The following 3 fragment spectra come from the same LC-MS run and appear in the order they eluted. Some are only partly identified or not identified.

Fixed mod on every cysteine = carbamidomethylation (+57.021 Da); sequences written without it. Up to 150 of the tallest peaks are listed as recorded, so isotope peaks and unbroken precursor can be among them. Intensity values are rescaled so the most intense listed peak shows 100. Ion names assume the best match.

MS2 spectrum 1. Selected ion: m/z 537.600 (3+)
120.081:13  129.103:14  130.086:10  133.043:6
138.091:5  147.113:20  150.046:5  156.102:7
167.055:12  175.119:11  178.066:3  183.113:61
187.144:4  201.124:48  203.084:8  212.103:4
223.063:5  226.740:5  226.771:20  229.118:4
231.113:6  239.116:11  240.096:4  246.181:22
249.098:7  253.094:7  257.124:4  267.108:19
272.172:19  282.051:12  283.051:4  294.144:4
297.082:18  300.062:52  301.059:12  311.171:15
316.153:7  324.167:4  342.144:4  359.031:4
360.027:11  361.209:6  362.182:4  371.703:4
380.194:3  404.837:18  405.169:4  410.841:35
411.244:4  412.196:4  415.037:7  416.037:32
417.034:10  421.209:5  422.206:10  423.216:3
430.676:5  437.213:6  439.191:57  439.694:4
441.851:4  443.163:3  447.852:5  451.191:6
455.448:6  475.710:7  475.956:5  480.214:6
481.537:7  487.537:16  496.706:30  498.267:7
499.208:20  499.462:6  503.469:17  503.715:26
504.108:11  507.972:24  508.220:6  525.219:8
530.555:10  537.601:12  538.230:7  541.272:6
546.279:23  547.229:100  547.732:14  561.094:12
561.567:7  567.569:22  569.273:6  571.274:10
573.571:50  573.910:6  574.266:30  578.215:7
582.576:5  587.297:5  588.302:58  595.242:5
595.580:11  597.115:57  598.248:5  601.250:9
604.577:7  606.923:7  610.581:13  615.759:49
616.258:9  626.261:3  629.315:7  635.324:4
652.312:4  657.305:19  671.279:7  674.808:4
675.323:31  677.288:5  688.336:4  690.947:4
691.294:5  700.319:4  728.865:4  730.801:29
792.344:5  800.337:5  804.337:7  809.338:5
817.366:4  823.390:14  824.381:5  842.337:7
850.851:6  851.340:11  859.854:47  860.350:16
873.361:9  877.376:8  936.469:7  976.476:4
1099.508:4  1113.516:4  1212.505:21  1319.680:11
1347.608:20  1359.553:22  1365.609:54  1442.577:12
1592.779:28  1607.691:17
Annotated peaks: 1365.61 b12, 675.32 b6, 574.27 b5, 546.28 a5, 246.18 y2, 147.11 y1, 1347.61 b12-18, 267.11 b2, 657.31 b6-18, 129.10 y1-18, 823.39 y7, 537.60 p^3, 239.12 a2, 130.09 y1-17, 498.27 y4, 249.10 b2-18, 936.47 y8, 437.21 b4, 361.21 y3, 362.18 b3-18, 1113.52 b10, 635.32 y5, 976.48 b9, 412.20 y7^2, 380.19 b3, 423.22 b8^2
Sequences that fit:
#1 HELGHTLGMHHDVK	near certain, 99%
Modified residues: none
Protein match: Snake venom metalloproteinase (A0A1L8D646)
Residues: 336-349
Peptide ends: one end was not made by the enzyme

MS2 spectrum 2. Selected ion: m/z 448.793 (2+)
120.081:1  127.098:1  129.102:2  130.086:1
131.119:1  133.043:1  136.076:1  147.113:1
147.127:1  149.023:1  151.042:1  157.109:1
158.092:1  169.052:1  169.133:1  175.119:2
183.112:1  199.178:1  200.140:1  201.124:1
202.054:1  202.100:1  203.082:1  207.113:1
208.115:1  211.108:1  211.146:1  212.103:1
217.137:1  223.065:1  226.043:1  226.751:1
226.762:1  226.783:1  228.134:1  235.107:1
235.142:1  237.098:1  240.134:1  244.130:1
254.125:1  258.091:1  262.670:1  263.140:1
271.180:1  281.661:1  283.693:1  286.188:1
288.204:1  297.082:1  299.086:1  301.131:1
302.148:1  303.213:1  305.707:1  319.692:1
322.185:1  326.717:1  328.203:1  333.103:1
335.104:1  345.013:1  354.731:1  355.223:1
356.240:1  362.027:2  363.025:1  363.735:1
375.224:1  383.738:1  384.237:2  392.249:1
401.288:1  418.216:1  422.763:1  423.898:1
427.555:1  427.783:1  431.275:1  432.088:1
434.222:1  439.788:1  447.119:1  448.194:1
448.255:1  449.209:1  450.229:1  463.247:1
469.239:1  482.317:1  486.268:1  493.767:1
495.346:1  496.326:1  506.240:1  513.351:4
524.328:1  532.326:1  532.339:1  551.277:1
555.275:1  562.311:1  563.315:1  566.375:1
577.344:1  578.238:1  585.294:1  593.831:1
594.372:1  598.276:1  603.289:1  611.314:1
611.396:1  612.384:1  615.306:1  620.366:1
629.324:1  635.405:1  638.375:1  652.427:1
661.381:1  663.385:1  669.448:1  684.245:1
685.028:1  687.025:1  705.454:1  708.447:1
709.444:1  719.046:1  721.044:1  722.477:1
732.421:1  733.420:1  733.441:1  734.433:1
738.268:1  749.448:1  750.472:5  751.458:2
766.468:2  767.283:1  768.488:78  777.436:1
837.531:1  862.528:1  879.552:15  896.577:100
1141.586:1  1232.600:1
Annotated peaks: 896.58 p, 750.47 b6, 513.35 y4, 129.10 y1-18, 766.47 y6-17, 384.24 b3, 594.37 b5, 439.79 p-18^2, 383.74 y6-17^2, 652.43 y5-17, 147.11 y1, 228.13 b2, 733.44 b6-17, 669.45 y5, 496.33 y4-17, 722.48 a6, 130.09 y1-17, 566.38 a5, 392.25 y6^2, 211.11 b2-17, 286.19 y2-17, 326.72 y5-17^2, 200.14 a2, 356.24 a3, 303.21 y2, 577.34 b5-17
Sequences that fit:
#1 LNRPLRK	likely, 80%

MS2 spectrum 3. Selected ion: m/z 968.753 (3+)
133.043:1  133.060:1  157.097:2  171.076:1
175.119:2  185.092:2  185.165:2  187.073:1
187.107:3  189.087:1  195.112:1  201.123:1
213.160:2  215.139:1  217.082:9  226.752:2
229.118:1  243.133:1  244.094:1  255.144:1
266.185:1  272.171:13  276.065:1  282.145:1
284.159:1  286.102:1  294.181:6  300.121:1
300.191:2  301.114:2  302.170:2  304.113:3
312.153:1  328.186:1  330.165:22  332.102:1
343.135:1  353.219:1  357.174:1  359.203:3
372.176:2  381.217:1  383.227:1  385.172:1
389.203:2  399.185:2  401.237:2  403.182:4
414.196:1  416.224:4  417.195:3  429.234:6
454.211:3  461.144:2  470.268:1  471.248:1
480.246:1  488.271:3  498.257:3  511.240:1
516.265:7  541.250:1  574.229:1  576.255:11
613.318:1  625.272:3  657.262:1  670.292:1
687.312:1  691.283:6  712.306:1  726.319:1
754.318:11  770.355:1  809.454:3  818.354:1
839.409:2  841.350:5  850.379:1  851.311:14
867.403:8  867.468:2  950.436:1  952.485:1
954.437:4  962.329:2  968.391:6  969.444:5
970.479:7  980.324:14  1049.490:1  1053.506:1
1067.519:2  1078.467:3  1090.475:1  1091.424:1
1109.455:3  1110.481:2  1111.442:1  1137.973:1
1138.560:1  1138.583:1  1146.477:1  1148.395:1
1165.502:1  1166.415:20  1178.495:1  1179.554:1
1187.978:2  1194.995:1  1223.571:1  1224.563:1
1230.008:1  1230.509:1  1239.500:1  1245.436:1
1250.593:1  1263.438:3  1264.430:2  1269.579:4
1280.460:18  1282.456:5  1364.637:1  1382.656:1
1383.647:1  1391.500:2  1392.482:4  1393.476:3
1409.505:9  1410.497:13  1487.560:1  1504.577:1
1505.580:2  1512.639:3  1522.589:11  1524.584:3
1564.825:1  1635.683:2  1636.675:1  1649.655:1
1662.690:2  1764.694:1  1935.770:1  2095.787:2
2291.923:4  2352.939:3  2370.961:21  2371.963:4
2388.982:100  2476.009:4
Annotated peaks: 2388.98 y21, 330.17 b3, 2370.96 y21-18, 1166.42 y10, 1280.46 y11, 851.31 y7, 272.17 y2, 1410.50 y12+i, 576.26 y5, 1522.59 y13, 217.08 b2, 1409.51 y12, 516.27 b5, 429.23 b4, 691.28 y6, 294.18 internal-PPV, 416.22 y4, 2291.92 y20, 1392.48 y12-17, 1269.58 b12, 2371.96 y21-18+i, 2476.01 y22, 187.11 internal-VS, 359.20 y3, 488.27 a5, 1393.48 y12-17+i, 498.26 b5-18, 454.21 internal-PPVC, 1263.44 y11-17, 625.27 internal-PPVCGN, 175.12 y1, 157.10 internal-SP-28, 185.17 internal-IV-28, 401.24 a4, 461.14 internal-CGNE, 300.19 internal-IVS, 301.11 internal-GNE, 302.17 a3, 185.09 internal-SP, 213.16 internal-IV, 1391.50 y12-18, 1635.68 y14, 243.13 internal-EL, 189.09 a2, 1230.51 y22-17^2+i, 229.12 internal-DI, 1636.68 y14+i, 133.04 imm. C(cam), 1935.77 y17, 1146.48 y20^2, 1382.66 b13, 657.26 internal-PVCGNE, 284.16 internal-VSP, 1364.64 b13-18, 255.14 y2-17, 1195.00 y21^2, 282.15 internal-SPP, 276.07 internal-CD, 1504.58 y13-18, 332.10 internal-CGN, 613.32 b6, 1230.01 y22-17^2, 201.12 internal-DI-28, 328.19 internal-DIV, 357.17 internal-NEL, 195.11 internal-PP, 312.15 b3-18, 215.14 internal-EL-28, 414.20 internal-GNEL, 244.09 internal-NE
Sequences that fit:
#1 TDIVSPPVCGNELLENGEECDCGSPR	likely, 75%

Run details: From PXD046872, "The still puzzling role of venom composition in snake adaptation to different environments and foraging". Venoms from five sympatric pit viper species (Bothrocophias hyoprora, Bothrops taeniatus, Bothrops bilineatus smaragdinus, Bothrops brazili, Bothrops atrox) collected in the wild in the Amazon rainforest were compared. The aim was to see whether venom composition relates to arboreal versus terrestrial habitat or to species dispersal. Venom gland transcriptomes served as the database for shotgun proteomics of venoms pooled per species, each injected three times. Pooled venom per species (30 µg) reduced, alkylated, FASP trypsin digestion, StageTip C18 desalting; 100 ng injected in triplicate on PepMap Neo C18 nanoLC, Orbitrap Exploris 480, positive DDA top-20 HCD. Experimental condition: material: venom (pooled per species); extract: in-solution tryptic digest (FASP); setting: wild-caught, Amazon rainforest. Protein digestion was performed with trypsin. The mass spectrometer was Orbitrap Exploris 480.